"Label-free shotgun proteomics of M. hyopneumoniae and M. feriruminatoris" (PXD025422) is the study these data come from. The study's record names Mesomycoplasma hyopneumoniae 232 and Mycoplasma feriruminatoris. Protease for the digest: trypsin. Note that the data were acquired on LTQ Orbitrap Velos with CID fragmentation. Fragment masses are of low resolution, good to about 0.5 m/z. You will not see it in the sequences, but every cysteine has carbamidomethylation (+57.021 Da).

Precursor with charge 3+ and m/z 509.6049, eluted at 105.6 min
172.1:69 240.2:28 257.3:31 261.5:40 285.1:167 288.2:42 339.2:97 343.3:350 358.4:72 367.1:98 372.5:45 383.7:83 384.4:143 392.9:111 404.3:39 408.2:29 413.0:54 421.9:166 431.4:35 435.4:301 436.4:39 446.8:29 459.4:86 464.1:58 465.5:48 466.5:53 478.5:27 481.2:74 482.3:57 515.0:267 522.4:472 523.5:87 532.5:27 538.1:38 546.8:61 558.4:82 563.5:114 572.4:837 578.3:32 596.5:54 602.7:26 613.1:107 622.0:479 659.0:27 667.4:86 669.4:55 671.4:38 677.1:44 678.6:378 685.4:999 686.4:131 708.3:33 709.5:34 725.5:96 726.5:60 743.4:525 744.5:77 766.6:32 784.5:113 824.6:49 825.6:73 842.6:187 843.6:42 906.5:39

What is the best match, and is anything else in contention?
- GNLVDPFVYSFIR - 99%

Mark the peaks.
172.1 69 b2+
240.2 28 ?
257.3 31 a3+
261.5 40 ?
285.1 167 b3+
288.2 42 y2+
339.2 97 ?
343.3 350 y5++
358.4 72 ?
367.1 98 ?
372.5 45 ?
383.7 83 ?
384.4 143 b4+
392.9 111 y6++
404.3 39 ?
408.2 29 ?
413.0 54 ?
421.9 166 b8++
431.4 35 ?
435.4 301 y3+
436.4 39 y3+ 13C
446.8 29 ?
459.4 86 ?
464.1 58 ?
465.5 48 ?
466.5 53 y7++
478.5 27 ?
481.2 74 ?
482.3 57 ?
515.0 267 y8++
522.4 472 y4+
523.5 87 y4+ 13C
532.5 27 ?
538.1 38 ?
546.8 61 b10++
558.4 82 ?
563.5 114 y9-H2O++
572.4 837 y9++
578.3 32 ?
596.5 54 b6+
602.7 26 ?
613.1 107 y10-H2O++
622.0 479 y10++
659.0 27 ?
667.4 86 y5-H2O+
669.4 55 ?
671.4 38 ?
677.1 44 ?
678.6 378 y11++
685.4 999 y5+
686.4 131 y5+ 13C
708.3 33 ?
709.5 34 ?
725.5 96 b7-H2O+
726.5 60 ?
743.4 525 b7+
744.5 77 b7+ 13C
766.6 32 ?
784.5 113 y6+
824.6 49 ?
825.6 73 ?
842.6 187 b8+
843.6 42 b8+ 13C
906.5 39 ?